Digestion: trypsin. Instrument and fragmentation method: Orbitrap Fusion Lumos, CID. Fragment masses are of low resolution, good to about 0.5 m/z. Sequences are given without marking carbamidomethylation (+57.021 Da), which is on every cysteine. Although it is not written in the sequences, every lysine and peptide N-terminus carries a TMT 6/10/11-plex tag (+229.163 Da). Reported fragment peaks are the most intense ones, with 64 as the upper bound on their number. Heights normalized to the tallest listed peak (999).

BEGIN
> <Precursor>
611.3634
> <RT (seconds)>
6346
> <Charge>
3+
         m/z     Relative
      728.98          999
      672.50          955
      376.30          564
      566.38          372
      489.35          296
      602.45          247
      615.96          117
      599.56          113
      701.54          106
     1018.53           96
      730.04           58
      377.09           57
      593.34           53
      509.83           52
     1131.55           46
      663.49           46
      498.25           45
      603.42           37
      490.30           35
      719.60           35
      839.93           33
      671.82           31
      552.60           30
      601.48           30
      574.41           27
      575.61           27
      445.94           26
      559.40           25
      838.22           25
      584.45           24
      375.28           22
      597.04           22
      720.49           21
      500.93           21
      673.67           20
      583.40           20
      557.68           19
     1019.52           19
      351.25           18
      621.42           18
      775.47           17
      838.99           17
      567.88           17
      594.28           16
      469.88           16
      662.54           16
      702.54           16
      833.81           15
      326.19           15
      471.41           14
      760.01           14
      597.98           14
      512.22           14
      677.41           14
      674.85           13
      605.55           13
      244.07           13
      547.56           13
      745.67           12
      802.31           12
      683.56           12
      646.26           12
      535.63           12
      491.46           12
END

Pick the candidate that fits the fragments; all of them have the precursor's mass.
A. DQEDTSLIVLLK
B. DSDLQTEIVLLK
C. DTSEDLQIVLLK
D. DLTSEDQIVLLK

It's D: DLTSEDQIVLLK.

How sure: 99%
Peaks accounted for:
m/z 376.30: y_1
m/z 445.94: b_6^2
m/z 489.35: y_2
m/z 490.30: y_2+i
m/z 500.93: b_7-18^2
m/z 509.83: b_7^2
m/z 559.40: b_3
m/z 566.38: b_8^2
m/z 584.45: y_3-18
m/z 602.45: y_3
m/z 603.42: y_3+i
m/z 615.96: b_9^2
m/z 663.49: b_10-18^2
m/z 672.50: b_10^2
m/z 701.54: y_4
m/z 702.54: y_4+i
m/z 728.98: b_11^2
m/z 1018.53: b_7
m/z 1019.52: b_7+i
m/z 1131.55: b_8